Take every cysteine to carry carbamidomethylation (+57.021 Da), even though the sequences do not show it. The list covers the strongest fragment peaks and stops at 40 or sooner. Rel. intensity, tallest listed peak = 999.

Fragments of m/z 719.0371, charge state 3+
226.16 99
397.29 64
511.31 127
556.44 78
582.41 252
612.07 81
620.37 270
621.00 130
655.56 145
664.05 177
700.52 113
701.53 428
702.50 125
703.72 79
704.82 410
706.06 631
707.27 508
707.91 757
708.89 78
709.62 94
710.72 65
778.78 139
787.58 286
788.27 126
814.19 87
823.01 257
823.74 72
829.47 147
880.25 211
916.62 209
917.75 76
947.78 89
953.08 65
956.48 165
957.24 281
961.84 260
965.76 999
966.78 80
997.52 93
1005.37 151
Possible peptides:
  K[Label:13C(6)]PHLNNEGTNQSQLANYSK[Label:13C(6)] (prob. 80%)
Observed mass: 2154.089 Da
Identified fragments:
| m/z | ion |
|---|---|
| 556.44 | b10²⁺ |
| 620.37 | b11²⁺ |
| 664.05 | b12²⁺ |
| 701.53 | y6 |
| 702.50 | y6+i |
| 829.47 | y7 |
| 916.62 | y8 |
| 917.75 | y8+i |
| 997.52 | b9 |

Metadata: Taxon: Saccharomyces cerevisiae. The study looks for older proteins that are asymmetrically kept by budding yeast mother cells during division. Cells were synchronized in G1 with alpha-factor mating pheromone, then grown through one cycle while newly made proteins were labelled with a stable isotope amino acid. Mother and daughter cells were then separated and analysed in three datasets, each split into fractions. The proteins had been digested by trypsin. MS instrument: LTQ Orbitrap. The fragment scans are low resolution (about ±0.5 m/z).